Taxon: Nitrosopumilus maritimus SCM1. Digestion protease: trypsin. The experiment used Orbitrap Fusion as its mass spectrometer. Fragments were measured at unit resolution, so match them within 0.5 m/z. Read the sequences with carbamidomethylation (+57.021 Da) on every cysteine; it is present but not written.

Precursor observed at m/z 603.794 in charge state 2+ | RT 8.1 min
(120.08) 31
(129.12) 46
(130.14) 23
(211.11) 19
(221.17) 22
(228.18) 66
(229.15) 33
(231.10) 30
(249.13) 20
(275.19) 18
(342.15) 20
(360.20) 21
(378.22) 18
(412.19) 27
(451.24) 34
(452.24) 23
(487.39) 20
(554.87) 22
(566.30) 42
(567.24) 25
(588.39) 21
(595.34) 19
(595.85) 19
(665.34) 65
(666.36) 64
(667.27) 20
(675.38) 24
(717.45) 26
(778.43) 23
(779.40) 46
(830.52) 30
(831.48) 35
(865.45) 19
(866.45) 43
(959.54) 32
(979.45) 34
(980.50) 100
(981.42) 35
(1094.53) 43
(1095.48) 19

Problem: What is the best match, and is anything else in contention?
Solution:
  INNSIVDSGCK - almost certain

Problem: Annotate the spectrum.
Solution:
- 129.12: y1-H2O
- 211.11: b2-NH3
- 228.18: b2
- 342.15: b3
- 412.19: b4-NH3
- 451.24: y4
- 566.30: y5
- 665.34: y6
- 778.43: y7
- 865.45: y8
- 979.45: y9

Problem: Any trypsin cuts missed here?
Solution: No missed sites.